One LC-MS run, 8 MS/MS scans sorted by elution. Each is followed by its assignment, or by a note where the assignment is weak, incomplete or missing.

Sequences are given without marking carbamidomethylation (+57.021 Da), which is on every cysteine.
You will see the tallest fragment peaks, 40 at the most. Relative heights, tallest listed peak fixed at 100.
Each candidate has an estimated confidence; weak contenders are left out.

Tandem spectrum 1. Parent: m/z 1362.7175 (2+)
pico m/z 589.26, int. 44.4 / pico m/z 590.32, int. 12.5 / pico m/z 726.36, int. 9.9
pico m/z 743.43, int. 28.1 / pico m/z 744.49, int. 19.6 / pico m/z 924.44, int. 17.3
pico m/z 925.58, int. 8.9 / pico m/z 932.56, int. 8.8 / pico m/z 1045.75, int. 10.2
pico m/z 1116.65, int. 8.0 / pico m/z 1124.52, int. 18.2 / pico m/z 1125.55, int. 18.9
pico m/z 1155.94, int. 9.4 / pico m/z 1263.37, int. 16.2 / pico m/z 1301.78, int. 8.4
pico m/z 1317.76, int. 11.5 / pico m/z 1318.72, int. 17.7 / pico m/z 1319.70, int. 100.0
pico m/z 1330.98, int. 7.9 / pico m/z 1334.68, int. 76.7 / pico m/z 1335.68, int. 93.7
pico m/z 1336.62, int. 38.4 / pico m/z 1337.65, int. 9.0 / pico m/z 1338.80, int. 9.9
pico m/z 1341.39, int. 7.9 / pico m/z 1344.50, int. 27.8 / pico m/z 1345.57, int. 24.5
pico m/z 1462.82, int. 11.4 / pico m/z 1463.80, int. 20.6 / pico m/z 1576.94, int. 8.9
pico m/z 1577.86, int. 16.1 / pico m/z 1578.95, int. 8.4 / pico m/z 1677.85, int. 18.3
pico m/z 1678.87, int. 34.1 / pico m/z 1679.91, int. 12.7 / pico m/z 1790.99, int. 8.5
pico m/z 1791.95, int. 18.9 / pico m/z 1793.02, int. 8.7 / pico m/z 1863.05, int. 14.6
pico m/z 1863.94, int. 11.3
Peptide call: VVSNFVSQALTNKPITVYGDGQQTR picked at isotope +2, fair, 65%; or VVSNFVSQALTN(deam)KPITVYGDGQQTR picked at isotope +1, speculative, 10%; or VVSNFVSQALTNKPITVYGDGQQ(deam)TR picked at isotope +1, speculative, 10%; or VVSNFVSQALTNKPITVYGDGQ(deam)QTR picked at isotope +1, speculative, 5%
The 1 Da shift has two readings: isotope or deamidation.
Source protein: UDP-glucuronate decarboxylase (CHLRE_03g169400v5, A8IEW6)
Species: Chlamydomonas reinhardtii
Precursor neutral mass: 2723.420 Da (M+2 peak)
Assigned peaks, assuming the first:
m/z 589.26: y(5)+
m/z 924.44: y(8)+
m/z 1124.52: y(10)+
m/z 1334.68: y(12)+
m/z 1462.82: y(13)+
m/z 1576.94: y(14)+
m/z 1677.85: y(15)+
m/z 1790.99: y(16)+
m/z 932.56: b(9)+
m/z 1045.75: b(10)+
m/z 743.43: b(14)++ or y(7)-H2O+
m/z 590.32: y(5)+ isotope
m/z 925.58: y(8)+ isotope

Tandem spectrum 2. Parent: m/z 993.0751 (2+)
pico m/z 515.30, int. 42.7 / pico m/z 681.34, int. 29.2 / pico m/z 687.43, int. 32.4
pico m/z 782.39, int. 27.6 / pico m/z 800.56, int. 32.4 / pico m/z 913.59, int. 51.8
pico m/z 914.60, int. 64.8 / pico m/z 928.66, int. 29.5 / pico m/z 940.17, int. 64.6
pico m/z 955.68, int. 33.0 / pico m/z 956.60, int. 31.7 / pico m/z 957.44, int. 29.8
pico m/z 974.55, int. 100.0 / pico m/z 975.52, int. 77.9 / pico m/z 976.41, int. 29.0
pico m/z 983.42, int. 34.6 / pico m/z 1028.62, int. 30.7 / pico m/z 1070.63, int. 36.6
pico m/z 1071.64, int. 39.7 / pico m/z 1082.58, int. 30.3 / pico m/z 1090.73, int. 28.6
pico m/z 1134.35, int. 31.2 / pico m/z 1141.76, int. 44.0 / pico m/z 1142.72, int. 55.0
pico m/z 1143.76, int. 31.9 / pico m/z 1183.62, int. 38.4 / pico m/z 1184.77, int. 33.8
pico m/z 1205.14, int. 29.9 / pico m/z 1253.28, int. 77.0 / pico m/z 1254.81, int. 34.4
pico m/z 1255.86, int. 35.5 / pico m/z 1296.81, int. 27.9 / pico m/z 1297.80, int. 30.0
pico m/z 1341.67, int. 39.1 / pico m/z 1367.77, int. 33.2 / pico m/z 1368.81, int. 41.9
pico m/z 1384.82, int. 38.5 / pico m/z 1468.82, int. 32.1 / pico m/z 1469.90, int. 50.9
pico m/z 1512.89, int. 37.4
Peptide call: KVEDKEILDLLATPISAK picked at isotope +2, good, 90%
PTMs: none
Source protein: Peptidase M24 domain-containing protein (CHLRE_13g604650v5, A8JAW4)
Species: Chlamydomonas reinhardtii
Precursor neutral mass: 1984.136 Da (M+2 peak)
Residues the ladder does not order: K1-E6, P14-K18
Assigned peaks:
m/z 515.30: y(5)+
m/z 687.43: y(7)+
m/z 800.56: y(8)+
m/z 913.59: y(9)+
m/z 1028.62: y(10)+
m/z 1141.76: y(11)+
m/z 1254.81: y(12)+
m/z 955.68: b(8)+
m/z 1070.63: b(9)+
m/z 1183.62: b(10)+
m/z 1296.81: b(11)+
m/z 1367.77: b(12)+
m/z 1468.82: b(13)+
m/z 782.39: y(8)-H2O+
m/z 983.42: parent-H2O++
m/z 1184.77: b(10)+ isotope

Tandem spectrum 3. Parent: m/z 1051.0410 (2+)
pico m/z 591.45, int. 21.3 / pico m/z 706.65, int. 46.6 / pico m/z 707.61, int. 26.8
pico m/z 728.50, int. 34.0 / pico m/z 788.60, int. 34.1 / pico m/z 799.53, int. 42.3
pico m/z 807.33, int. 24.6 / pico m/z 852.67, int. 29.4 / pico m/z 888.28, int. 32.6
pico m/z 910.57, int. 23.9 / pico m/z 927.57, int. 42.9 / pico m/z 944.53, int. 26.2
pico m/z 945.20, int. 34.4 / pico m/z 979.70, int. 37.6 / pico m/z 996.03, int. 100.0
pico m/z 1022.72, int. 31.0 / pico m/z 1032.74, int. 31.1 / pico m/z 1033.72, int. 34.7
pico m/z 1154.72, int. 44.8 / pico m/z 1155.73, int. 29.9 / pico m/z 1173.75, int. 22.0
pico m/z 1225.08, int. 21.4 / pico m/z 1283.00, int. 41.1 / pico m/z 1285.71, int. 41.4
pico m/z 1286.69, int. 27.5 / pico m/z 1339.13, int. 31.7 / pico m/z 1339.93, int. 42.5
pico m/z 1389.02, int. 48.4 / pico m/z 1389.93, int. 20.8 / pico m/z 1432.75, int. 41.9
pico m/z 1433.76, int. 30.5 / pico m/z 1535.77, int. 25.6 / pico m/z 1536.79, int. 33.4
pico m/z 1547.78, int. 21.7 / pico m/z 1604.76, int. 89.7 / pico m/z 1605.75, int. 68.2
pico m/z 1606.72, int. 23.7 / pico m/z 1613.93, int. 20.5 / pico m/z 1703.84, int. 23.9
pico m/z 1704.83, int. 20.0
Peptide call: VILAVGDFMNIQAHACVGGK picked at isotope +1, firm, 99%
PTMs: only the fixed ones
Source protein: RNA helicase (CHLRE_03g199647v5, A0A2K3DZM1)
Species: Chlamydomonas reinhardtii
Precursor neutral mass: 2100.067 Da (M+1 peak)
Residues the ladder does not order: V1-I2, N10-I11, A15-K20
Assigned peaks:
m/z 591.45: y(6)+
m/z 728.50: y(7)+
m/z 799.53: y(8)+
m/z 927.57: y(9)+
m/z 1154.72: y(11)+
m/z 1285.71: y(12)+
m/z 1432.75: y(13)+
m/z 1547.78: y(14)+
m/z 1604.76: y(15)+
m/z 1703.84: y(16)+
m/z 852.67: y(16)++
m/z 888.28: y(17)++
m/z 944.53: y(18)++
m/z 1173.75: b(11)+
m/z 910.57: y(9)-NH3+
m/z 1286.69: y(12)+ isotope
m/z 1433.76: y(13)+ isotope
m/z 1605.75: y(15)+ isotope
m/z 1704.83: y(16)+ isotope

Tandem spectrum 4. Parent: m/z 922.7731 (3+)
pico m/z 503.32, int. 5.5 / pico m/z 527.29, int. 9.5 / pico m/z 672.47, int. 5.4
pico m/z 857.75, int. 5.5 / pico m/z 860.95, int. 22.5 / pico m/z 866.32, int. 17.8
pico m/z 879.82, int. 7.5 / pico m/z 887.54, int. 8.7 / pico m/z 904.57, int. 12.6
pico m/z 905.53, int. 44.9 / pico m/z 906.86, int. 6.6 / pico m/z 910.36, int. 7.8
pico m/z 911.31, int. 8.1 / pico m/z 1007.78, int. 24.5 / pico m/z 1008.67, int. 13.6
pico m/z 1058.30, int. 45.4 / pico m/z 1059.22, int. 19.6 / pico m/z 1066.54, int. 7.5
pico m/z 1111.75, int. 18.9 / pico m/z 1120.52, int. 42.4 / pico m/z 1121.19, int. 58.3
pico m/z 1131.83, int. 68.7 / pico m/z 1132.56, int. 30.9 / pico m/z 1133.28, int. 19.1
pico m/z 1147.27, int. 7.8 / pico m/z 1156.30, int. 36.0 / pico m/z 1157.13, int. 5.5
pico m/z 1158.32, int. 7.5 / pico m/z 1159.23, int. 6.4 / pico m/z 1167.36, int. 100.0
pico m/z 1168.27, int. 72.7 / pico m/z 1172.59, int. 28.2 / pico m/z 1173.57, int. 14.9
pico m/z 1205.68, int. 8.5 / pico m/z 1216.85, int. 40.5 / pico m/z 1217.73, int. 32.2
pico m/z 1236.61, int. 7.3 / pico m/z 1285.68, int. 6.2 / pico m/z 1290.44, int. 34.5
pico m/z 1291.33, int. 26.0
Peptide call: GQFVAFTCPHIGN(deam)VGINLEDMESTK picked at isotope +1, tentative, 55%; or GQFVAFTCPHIGNVGINLEDMESTK picked at isotope +2, speculative, 30%; or anything else, speculative, 15%
The 1 Da shift has two readings: isotope or deamidation.
Source protein: Carbamoyl phosphate synthase arginine-specific small chain (CHLRE_06g308500v5, A8IMN5)
Species: Chlamydomonas reinhardtii
Precursor neutral mass: 2765.297 Da (M+1 peak)
Assigned peaks, assuming the first:
m/z 1066.54: y(9)+
m/z 1236.61: y(11)+
m/z 879.82: y(16)++
m/z 1007.78: y(18)++
m/z 672.47: y(18)+++
m/z 1058.30: y(19)++
m/z 1131.83: y(20)++
m/z 1167.36: y(21)++
m/z 1290.44: y(23)++
m/z 860.95: y(23)+++
m/z 503.32: b(5)+
m/z 911.31: b(8)+

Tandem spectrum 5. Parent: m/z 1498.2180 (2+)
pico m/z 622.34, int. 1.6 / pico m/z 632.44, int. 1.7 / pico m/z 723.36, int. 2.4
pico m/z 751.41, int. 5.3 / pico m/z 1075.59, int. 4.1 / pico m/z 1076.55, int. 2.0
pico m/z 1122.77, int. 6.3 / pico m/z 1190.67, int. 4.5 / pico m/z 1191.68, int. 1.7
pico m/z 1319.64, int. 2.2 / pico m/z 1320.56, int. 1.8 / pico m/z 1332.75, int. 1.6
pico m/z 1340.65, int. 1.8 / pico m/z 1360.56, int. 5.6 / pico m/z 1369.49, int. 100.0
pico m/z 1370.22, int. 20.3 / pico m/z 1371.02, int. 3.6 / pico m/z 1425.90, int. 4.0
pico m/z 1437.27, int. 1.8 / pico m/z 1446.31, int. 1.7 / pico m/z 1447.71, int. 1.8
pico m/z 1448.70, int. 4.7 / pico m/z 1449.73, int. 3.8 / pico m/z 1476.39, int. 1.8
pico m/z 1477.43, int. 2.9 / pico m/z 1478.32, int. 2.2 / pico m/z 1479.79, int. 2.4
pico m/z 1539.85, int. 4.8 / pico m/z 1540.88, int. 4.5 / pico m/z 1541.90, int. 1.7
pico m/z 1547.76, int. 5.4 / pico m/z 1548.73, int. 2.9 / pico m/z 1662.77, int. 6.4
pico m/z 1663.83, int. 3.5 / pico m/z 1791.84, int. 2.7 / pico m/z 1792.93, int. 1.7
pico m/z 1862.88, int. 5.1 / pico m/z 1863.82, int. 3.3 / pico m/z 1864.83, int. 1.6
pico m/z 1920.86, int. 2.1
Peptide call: SGLPPVAEPGGGIAEDVEEDEENASVSALR picked at isotope +1, good, 90%
PTMs: none
Source protein: Calponin-homology (CH) domain-containing protein (CHLRE_17g720500v5, A0A2K3CQA4)
Species: Chlamydomonas reinhardtii
Precursor neutral mass: 2994.421 Da (M+1 peak)
Residues the ladder does not order: S1-G2, P4-E8, P9-I13, E21-A24, S25-R30
Assigned peaks:
m/z 632.44: y(6)+
m/z 1075.59: y(10)+
m/z 1190.67: y(11)+
m/z 1319.64: y(12)+
m/z 1448.70: y(13)+
m/z 1547.76: y(14)+
m/z 1662.77: y(15)+
m/z 1791.84: y(16)+
m/z 1862.88: y(17)+
m/z 1122.77: y(22)++
m/z 1369.49: y(27)++
m/z 1425.90: y(28)++
m/z 751.41: b(8)+
m/z 1332.75: b(15)+
m/z 1447.71: b(16)+
m/z 723.36: a(8)+
m/z 1076.55: y(10)+ isotope
m/z 1191.68: y(11)+ isotope
m/z 1320.56: y(12)+ isotope
m/z 1449.73: y(13)+ isotope
m/z 1548.73: y(14)+ isotope
m/z 1663.83: y(15)+ isotope
m/z 1792.93: y(16)+ isotope
m/z 1863.82: y(17)+ isotope

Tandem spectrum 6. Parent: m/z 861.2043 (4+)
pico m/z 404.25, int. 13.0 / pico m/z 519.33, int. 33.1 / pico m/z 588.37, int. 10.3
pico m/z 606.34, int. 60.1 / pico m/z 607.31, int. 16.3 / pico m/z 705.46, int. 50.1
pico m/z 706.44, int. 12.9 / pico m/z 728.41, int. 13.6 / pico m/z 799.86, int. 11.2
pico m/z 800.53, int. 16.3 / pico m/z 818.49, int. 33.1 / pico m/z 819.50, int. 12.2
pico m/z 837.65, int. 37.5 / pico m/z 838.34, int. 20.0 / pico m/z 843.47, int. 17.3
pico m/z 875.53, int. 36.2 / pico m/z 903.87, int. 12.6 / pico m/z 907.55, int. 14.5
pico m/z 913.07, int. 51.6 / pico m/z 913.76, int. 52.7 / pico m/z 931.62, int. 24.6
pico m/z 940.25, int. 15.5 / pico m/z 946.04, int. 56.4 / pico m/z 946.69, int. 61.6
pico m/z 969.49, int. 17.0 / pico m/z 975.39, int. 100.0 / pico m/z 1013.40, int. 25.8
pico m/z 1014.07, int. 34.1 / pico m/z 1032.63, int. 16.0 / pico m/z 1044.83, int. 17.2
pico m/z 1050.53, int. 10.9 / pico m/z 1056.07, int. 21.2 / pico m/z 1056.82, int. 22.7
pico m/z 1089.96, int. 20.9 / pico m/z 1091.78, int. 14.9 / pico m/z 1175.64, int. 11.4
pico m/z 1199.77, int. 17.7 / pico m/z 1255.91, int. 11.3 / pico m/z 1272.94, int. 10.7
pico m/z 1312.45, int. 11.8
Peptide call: YKPCLPLINHQIYDSPLESQLLLVSDGATR picked at isotope +1, good, 95%
PTMs: only the fixed ones
Source protein: tripeptidyl-peptidase II (CHLRE_16g675350v5, A0A2K3CVF8)
Species: Chlamydomonas reinhardtii
Precursor neutral mass: 3440.788 Da (M+1 peak)
Residues the ladder does not order: Y1-D14, S15-E18, S19-L21
Assigned peaks:
m/z 404.25: y(4)+
m/z 519.33: y(5)+
m/z 606.34: y(6)+
m/z 705.46: y(7)+
m/z 818.49: y(8)+
m/z 931.62: y(9)+
m/z 843.47: y(16)++
m/z 1091.78: b(18)++
m/z 728.41: b(18)+++
m/z 1255.91: b(21)++
m/z 837.65: b(21)+++
m/z 1312.45: b(22)++
m/z 875.53: b(22)+++
m/z 946.04: b(24)+++
m/z 1013.40: b(26)+++
m/z 1032.63: b(27)+++
m/z 1056.07: b(28)+++
m/z 1089.96: b(29)+++
m/z 588.37: y(6)-H2O+
m/z 799.86: b(20)+++ or y(15)++
m/z 913.07: b(23)+++ or b(15)-H2O++
m/z 607.31: y(6)+ isotope
m/z 706.44: y(7)+ isotope
m/z 819.50: y(8)+ isotope

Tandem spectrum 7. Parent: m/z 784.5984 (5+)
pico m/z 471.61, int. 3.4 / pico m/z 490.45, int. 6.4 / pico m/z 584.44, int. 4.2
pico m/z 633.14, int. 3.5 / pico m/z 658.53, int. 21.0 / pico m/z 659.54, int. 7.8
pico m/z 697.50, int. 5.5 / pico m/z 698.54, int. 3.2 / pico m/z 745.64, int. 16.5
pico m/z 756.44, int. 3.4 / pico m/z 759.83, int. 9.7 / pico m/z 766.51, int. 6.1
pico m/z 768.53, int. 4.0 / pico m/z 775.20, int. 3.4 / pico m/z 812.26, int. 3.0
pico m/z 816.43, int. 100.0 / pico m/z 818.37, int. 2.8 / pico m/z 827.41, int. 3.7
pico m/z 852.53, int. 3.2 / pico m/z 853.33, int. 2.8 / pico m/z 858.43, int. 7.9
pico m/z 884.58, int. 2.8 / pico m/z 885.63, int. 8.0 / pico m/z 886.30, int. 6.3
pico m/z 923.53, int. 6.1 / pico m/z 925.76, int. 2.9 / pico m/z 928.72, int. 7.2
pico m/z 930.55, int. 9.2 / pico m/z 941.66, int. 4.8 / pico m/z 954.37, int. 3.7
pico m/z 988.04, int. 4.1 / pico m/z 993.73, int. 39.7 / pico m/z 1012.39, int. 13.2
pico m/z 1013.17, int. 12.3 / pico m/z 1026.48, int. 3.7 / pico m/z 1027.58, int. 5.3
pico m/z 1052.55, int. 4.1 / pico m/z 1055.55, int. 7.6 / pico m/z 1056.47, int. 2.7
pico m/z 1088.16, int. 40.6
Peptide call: AHPAIPAPEGPLLVCILDGFGENEYKDEFNAVHVAK picked at isotope +1, good, 90%
PTMs: only the fixed ones
Precursor neutral mass: 3917.956 Da (M+1 peak)
Residues the ladder does not order: A1-I5, P6-A7, P8-E9, P11-D18, G19-K26, D27-E28, F29-K36
Assigned peaks:
m/z 885.63: y(8)+
m/z 1027.58: y(18)++
m/z 490.45: b(5)+
m/z 658.53: b(7)+
m/z 884.58: b(9)+
m/z 941.66: b(10)+
m/z 930.55: b(26)+++
m/z 659.54: b(7)+ isotope

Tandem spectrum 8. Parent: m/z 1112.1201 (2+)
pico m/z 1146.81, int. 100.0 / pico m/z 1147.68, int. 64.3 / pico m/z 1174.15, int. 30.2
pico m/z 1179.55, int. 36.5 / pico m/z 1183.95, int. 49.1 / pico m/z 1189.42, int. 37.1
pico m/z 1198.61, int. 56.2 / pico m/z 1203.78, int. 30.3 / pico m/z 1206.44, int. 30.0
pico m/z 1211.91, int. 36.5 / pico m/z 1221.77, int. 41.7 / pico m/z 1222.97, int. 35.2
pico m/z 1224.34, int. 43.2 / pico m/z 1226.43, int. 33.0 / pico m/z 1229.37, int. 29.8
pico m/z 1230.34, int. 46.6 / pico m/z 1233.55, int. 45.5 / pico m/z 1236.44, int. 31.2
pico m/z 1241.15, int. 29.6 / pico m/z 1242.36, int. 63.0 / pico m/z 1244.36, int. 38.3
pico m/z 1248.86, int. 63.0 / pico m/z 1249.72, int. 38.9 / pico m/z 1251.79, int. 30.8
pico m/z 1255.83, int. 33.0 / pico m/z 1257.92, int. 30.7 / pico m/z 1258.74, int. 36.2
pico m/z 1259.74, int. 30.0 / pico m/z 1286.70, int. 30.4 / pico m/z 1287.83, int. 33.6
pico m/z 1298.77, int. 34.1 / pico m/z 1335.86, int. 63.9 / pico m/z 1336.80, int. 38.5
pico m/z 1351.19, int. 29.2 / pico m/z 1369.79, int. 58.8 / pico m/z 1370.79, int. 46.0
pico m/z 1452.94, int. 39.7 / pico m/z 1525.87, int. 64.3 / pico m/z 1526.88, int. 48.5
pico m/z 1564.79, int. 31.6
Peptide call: ADGVLAGLGVADEVLAIVDPTVK picked at isotope +1, tentative, 60%; or anything else, tentative, 40%
Precursor neutral mass: 2222.226 Da (M+1 peak)
Assigned peaks:
m/z 1183.95: y(11)+
m/z 1298.77: y(12)+
m/z 1369.79: y(13)+
m/z 1525.87: y(15)+
m/z 1564.79: b(17)+
m/z 1370.79: y(13)+ isotope
m/z 1526.88: y(15)+ isotope

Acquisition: The analysed material came from Chlamydomonas reinhardtii. Sample details: run type: fraction series; material: whole cells; fraction: 50. For digestion, trypsin was used. The experiment used CID for fragmentation. Expect fragment mass errors of up to 0.5 m/z.